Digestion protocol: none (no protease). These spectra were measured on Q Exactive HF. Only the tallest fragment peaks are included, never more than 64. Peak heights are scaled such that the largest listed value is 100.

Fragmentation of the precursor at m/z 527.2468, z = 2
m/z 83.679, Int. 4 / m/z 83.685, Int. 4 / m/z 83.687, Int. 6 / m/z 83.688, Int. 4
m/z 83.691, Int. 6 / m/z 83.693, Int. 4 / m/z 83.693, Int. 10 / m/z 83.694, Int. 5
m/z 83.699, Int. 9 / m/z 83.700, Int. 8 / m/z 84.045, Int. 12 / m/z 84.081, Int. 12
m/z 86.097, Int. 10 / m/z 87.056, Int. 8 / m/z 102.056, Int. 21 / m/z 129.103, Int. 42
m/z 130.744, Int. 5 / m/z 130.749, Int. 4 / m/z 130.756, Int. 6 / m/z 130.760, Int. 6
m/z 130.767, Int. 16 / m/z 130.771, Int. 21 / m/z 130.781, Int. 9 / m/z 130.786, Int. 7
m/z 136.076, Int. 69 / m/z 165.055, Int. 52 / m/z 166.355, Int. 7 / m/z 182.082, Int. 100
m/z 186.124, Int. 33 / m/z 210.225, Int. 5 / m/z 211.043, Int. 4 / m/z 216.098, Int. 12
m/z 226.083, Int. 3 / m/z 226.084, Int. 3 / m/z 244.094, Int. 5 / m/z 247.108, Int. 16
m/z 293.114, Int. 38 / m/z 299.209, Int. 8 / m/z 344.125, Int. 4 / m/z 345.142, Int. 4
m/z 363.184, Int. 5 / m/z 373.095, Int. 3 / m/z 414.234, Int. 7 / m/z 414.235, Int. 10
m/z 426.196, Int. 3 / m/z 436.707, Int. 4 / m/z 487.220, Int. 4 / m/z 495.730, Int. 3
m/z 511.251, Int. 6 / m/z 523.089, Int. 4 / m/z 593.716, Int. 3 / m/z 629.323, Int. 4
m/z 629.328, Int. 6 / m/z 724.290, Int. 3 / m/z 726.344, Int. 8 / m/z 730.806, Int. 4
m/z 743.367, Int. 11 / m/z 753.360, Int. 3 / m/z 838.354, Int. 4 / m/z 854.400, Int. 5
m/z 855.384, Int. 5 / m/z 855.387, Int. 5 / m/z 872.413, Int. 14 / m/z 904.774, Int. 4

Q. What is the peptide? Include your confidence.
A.
1) GKLDNTNEY [99%]

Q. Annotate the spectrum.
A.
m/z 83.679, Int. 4 [?] / m/z 83.685, Int. 4 [?] / m/z 83.687, Int. 6 [?] / m/z 83.688, Int. 4 [?]
m/z 83.691, Int. 6 [?] / m/z 83.693, Int. 4 [?] / m/z 83.693, Int. 10 [?] / m/z 83.694, Int. 5 [?]
m/z 83.699, Int. 9 [?] / m/z 83.700, Int. 8 [?] / m/z 84.045, Int. 12 [imm. E-H2O] / m/z 84.081, Int. 12 [imm. K-NH3]
m/z 86.097, Int. 10 [imm. L/I] / m/z 87.056, Int. 8 [imm. N] / m/z 102.056, Int. 21 [imm. E] / m/z 129.103, Int. 42 [?]
m/z 130.744, Int. 5 [?] / m/z 130.749, Int. 4 [?] / m/z 130.756, Int. 6 [?] / m/z 130.760, Int. 6 [?]
m/z 130.767, Int. 16 [?] / m/z 130.771, Int. 21 [?] / m/z 130.781, Int. 9 [?] / m/z 130.786, Int. 7 [?]
m/z 136.076, Int. 69 [imm. Y] / m/z 165.055, Int. 52 [?] / m/z 166.355, Int. 7 [?] / m/z 182.082, Int. 100 [y1]
m/z 186.124, Int. 33 [b2] / m/z 210.225, Int. 5 [?] / m/z 211.043, Int. 4 [?] / m/z 216.098, Int. 12 [NT internal]
m/z 226.083, Int. 3 [NE-H2O internal] / m/z 226.084, Int. 3 [?] / m/z 244.094, Int. 5 [NE internal] / m/z 247.108, Int. 16 [?]
m/z 293.114, Int. 38 [y2-H2O] / m/z 299.209, Int. 8 [b3] / m/z 344.125, Int. 4 [?] / m/z 345.142, Int. 4 [TNE internal]
m/z 363.184, Int. 5 [b7-H2O^2+] / m/z 373.095, Int. 3 [?] / m/z 414.234, Int. 7 [?] / m/z 414.235, Int. 10 [b4]
m/z 426.196, Int. 3 [?] / m/z 436.707, Int. 4 [b8^2+] / m/z 487.220, Int. 4 [?] / m/z 495.730, Int. 3 [?]
m/z 511.251, Int. 6 [b5-NH3] / m/z 523.089, Int. 4 [?] / m/z 593.716, Int. 3 [?] / m/z 629.323, Int. 4 [b6]
m/z 629.328, Int. 6 [?] / m/z 724.290, Int. 3 [?] / m/z 726.344, Int. 8 [b7-NH3] / m/z 730.806, Int. 4 [?]
m/z 743.367, Int. 11 [b7] / m/z 753.360, Int. 3 [?] / m/z 838.354, Int. 4 [?] / m/z 854.400, Int. 5 [b8-H2O]
m/z 855.384, Int. 5 [b8-NH3] / m/z 855.387, Int. 5 [?] / m/z 872.413, Int. 14 [b8] / m/z 904.774, Int. 4 [?]

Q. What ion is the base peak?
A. The identity of the m/z 182.082 peak is y1: the last residue (Y), charge 1+.